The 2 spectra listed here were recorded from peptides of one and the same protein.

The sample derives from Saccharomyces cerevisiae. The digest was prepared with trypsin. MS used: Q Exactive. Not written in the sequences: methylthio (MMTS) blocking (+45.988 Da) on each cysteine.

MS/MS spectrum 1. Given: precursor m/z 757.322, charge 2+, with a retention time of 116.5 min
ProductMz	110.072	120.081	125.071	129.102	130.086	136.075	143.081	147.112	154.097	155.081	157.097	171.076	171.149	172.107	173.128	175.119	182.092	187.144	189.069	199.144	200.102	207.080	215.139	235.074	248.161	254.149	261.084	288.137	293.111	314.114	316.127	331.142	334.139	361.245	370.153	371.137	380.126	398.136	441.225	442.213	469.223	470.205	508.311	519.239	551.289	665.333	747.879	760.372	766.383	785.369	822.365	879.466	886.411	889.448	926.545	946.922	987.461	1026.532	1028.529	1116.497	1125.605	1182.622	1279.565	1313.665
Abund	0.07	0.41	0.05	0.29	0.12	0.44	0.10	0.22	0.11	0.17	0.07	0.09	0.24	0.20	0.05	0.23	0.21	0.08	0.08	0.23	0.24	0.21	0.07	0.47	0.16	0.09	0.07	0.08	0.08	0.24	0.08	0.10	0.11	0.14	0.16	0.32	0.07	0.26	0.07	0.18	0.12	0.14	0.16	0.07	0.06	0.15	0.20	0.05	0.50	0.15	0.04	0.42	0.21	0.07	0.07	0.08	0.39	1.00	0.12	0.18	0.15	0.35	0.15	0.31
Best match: M[Oxidation]SYETTCQFLTK
How sure: firm
Identified fragments:
235.074 → b2
136.075 → Imm-Y
120.081 → Imm-F
987.461 → y8
129.102 → y1-H2O
398.136 → b3
147.112 → y1
207.080 → a2
886.411 → y7
1116.497 → y9
508.311 → y4
248.161 → y2
785.369 → y6
1279.565 → y10
361.245 → y3
130.086 → y1-NH3
334.139 → b3-CH4SO
171.076 → b2-CH4SO
380.126 → b3-H2O

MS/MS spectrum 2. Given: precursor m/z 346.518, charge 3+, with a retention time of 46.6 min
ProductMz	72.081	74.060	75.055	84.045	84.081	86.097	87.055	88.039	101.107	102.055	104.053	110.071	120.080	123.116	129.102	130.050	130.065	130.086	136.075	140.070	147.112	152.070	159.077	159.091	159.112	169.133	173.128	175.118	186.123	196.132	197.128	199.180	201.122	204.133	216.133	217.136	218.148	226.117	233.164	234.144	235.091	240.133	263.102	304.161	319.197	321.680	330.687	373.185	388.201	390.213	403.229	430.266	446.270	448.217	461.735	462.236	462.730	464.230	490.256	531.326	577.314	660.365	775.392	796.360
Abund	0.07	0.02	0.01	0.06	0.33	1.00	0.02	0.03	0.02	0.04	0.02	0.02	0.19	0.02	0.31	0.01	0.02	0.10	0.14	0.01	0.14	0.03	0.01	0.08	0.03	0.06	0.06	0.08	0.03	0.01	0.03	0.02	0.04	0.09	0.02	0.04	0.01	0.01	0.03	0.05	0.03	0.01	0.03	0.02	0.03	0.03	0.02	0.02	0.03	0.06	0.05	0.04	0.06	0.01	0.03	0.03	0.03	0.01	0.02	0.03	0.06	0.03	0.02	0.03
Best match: IKNEYWGK
How sure: firm
Identified fragments:
86.097 → Imm-L/I
84.081 → Imm-K-NH3
129.102 → y1-H2O
136.075 → Imm-Y
147.112 → y1
130.086 → y1-NH3
204.133 → y2
159.091 → Imm-W
84.045 → Imm-E-H2O
390.213 → y3
102.055 → Imm-E
186.123 → y2-H2O
796.360 → y6
462.730 → y7^2
87.055 → Imm-N
101.107 → Imm-K
74.060 → y1^2
373.185 → y3-NH3

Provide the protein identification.
DNA-directed RNA polymerase I subunit RPA190 (RPA190, P10964).